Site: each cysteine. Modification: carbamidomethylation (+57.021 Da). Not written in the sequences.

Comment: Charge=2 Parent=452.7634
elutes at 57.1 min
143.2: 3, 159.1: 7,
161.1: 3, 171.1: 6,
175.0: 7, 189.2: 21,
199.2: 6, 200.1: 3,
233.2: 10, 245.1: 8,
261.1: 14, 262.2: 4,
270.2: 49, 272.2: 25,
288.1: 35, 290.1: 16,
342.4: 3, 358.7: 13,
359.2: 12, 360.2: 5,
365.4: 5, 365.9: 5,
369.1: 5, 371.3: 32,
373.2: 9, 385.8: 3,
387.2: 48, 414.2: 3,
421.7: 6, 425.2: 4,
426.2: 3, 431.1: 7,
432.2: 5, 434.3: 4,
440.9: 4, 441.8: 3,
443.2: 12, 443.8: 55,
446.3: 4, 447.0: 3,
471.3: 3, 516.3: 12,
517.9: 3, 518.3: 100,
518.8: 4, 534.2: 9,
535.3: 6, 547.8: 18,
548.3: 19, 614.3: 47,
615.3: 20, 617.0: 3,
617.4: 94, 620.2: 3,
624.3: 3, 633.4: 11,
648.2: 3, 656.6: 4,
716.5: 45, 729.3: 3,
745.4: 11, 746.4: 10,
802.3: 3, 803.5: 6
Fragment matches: y2 +PR 272.2; y3 +V 371.3; y4 +F 518.3; y5 +V 617.4; y6 +V 716.5; y6(2+) 358.7; y7 +S 803.5; b2 +TS 189.2; b3 +V 288.1; b4 +V 387.2; b5 +F 534.2; b6 +V 633.4; b2-H2O 171.1; b3-H2O 270.2; b5-H2O 516.3; a2 161.1; prec-H2O(2+) 443.8
Candidate: TSVVFVPR
Confidence: 99%
Alternative assignments: -
Mods: none
Precursor mass error: -6.1 ppm
Intensity explained: 62%
Bond coverage: 6 of 7
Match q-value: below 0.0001
Organism: Prymnesium parvum
Precursor neutral mass: 903.512 Da

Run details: The material is from Prymnesium parvum. The proteins were cleaved with trypsin. The spectra come from Orbitrap Fusion, and fragmentation was by CID. Fragment masses are of low resolution, good to about 0.5 m/z.